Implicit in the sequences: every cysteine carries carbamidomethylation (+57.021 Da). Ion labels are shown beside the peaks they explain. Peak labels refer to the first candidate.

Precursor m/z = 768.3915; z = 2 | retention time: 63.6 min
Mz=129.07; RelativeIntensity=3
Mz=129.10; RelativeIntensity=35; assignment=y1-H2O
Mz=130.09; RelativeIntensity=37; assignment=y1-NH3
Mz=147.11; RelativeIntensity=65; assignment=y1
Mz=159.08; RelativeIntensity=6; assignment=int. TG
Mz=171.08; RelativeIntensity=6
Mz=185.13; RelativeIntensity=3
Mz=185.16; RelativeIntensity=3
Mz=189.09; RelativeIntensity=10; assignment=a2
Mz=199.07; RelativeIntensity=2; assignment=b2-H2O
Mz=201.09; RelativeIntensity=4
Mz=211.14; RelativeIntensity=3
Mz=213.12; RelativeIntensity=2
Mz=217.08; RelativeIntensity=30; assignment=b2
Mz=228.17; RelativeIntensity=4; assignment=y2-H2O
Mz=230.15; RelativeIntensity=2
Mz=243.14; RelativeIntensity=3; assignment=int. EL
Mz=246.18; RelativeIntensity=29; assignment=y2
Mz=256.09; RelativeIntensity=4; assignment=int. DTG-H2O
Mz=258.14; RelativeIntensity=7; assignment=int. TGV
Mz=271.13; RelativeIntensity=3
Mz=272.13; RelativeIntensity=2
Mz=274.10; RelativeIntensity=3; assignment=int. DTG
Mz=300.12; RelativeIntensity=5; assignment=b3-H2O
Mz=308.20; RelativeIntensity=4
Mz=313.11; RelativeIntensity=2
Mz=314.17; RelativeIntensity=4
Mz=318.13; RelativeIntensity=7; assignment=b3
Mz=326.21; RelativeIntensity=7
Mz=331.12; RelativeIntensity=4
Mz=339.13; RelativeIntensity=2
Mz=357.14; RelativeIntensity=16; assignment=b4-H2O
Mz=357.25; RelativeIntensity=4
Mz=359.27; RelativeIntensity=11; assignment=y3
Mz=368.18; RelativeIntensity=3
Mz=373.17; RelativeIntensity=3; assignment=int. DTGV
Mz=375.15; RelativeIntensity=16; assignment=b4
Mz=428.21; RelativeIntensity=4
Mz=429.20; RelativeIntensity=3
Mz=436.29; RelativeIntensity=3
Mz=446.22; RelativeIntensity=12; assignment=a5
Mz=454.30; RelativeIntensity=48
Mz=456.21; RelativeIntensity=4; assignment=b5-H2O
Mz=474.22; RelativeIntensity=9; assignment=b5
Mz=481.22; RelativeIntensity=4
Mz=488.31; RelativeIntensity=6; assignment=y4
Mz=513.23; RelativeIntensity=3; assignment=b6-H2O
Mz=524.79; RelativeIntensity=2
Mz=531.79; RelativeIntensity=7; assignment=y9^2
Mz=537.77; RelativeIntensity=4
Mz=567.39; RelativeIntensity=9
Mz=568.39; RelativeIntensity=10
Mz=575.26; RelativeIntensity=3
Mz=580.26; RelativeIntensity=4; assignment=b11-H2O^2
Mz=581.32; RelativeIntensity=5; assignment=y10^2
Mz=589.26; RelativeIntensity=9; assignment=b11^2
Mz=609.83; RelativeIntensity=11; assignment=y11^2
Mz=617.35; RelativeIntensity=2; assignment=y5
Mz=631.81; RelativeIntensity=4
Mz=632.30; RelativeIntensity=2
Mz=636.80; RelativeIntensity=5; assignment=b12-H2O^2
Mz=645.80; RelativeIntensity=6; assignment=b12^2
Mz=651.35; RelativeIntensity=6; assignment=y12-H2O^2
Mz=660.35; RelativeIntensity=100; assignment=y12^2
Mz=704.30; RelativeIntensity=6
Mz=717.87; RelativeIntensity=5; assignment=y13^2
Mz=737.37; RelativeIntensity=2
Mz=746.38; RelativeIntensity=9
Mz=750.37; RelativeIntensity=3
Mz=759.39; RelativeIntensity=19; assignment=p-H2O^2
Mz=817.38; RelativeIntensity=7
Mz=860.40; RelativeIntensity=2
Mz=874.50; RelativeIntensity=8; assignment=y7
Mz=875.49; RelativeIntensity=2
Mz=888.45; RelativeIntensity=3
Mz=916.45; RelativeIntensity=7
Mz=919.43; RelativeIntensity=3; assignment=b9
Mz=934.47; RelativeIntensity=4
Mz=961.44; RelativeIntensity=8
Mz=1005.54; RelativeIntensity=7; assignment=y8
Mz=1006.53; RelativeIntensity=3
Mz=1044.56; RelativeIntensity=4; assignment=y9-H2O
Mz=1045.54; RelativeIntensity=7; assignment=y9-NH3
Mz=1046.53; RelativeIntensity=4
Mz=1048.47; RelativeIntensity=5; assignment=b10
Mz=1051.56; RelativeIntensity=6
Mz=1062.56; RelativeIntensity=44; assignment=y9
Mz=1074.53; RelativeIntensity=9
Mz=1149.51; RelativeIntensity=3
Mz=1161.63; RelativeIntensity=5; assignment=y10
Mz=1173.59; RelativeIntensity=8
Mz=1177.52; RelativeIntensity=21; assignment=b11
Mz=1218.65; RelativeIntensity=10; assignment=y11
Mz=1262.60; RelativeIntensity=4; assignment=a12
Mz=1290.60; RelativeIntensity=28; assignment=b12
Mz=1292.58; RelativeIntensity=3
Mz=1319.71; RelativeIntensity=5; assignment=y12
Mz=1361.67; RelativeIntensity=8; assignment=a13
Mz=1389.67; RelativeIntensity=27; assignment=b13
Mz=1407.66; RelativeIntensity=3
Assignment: TDTGVGMTREELVK
Match probability: 99%
Not ruled out: nothing close
Modified residues: none; Molecular formula: C63H110N18O24S; Theoretical neutral mass: 1534.7661 Da; Explained intensity: 73%; Backbone bonds with an ion: 12 of 13; Source protein: Endoplasmin (HSP90B1, P14625); Organism: Homo sapiens; Order taken from the database: T8-R9

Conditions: The origin of the sample is Homo sapiens. Conditions of this sample: method: Q Exactive, LC-MS/MS. Fragmented using HCD.